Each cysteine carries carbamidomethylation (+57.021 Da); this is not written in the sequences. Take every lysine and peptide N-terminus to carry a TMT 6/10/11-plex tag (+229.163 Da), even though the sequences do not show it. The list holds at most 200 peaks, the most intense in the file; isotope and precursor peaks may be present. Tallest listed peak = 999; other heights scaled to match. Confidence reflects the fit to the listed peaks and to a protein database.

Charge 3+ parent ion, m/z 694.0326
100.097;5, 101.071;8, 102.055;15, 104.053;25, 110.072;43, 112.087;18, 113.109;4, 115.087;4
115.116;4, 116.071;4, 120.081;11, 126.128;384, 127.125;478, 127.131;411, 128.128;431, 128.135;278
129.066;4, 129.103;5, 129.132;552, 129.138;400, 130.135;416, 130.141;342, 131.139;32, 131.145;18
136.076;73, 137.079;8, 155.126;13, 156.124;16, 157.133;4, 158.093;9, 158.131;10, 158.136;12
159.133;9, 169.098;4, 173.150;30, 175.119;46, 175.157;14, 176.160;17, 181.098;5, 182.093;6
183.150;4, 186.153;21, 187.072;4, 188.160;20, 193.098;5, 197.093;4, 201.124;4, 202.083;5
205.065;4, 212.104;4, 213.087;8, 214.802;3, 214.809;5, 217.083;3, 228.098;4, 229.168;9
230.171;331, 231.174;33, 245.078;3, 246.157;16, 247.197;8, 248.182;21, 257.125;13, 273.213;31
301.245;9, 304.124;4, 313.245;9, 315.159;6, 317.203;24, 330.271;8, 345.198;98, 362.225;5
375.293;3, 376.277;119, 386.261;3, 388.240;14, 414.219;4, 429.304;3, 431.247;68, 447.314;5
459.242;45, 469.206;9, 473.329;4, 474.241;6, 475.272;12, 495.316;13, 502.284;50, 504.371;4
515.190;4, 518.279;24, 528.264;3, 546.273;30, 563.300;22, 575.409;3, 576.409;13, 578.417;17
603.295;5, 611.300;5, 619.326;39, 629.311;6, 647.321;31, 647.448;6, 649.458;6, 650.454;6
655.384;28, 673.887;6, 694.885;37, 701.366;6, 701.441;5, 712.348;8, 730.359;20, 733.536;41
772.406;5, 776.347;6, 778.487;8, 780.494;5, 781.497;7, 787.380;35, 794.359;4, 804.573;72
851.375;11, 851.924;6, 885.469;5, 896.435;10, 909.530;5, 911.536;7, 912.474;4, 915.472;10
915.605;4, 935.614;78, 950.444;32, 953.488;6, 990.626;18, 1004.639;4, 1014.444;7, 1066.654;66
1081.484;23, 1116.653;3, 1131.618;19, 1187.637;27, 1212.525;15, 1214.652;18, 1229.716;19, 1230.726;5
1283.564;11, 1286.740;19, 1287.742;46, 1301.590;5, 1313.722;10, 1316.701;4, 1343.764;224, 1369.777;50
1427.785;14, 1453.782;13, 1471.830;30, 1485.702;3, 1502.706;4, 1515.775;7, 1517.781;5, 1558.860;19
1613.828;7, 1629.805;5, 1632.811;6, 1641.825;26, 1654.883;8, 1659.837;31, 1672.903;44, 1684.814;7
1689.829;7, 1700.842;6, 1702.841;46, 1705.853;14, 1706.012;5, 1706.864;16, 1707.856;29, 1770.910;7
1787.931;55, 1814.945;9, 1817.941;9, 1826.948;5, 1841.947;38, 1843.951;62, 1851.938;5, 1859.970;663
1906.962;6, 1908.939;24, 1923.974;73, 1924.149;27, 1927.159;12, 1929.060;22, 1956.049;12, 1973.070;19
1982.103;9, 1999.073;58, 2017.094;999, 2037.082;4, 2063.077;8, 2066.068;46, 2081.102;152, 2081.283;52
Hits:
- DNSTM(ox)GYMMAKK [confident]
Error: -0.6 ppm; Intensity explained: 56%; Bond coverage: 11 of 11; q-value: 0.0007
Assigned peaks: imm. M 104.05 | tag reporter 126.13 | tag reporter 127.13 | tag reporter 127.13 | tag reporter 128.13 | tag reporter 128.14 | tag reporter 129.13 | tag reporter 129.14 | tag reporter 130.14 | tag reporter 130.14 | tag reporter 131.14 | tag reporter 131.15 | imm. Y 136.08 | imm. Y M+1 137.08 | whole tag 230.17 | whole tag M+1 231.17 | a1 317.20 | b1 345.20 | y1 376.28 | a2 431.25 | b2 459.24 | a3 518.28 | b3-H2O 528.26 | b3 546.27 | a4 619.33 | b4-H2O 629.31 | b4 647.32 | b5-CH4SO 730.36 | y2 733.54 | b5-H2O 776.35 | b6-CH4SO 787.38 | b5 794.36 | y3 804.57 | b6 851.38 | y4 935.61 | b7-CH4SO 950.44 | b7 1014.44 | y5 1066.65 | b8-CH4SO 1081.48 | b9-CH4SO 1212.53 | y6 1229.72 | y6 M+1 1230.73 | b10-CH4SO 1283.56 | y7 1286.74 | y8-CH4SO 1369.78

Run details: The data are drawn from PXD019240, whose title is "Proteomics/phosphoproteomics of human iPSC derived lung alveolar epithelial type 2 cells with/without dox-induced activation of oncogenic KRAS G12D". The sample originates from Homo sapiens. The sample: strain: iPSC line with NKX2-1 GFP and SFTPC tdTomato reporters; material: iPSC-derived alveolar epithelial type 2 cells; genotype: doxycycline-inducible KRAS G12D in AAVS1; extract: whole proteome; tmt mix: doxycycline vs vehicle. Proteins were cut into peptides with trypsin. MS/MS acquired on Q Exactive HF-X. Peaks come from MaxQuant's processed lists, in which most multiply charged fragments are given as 1+.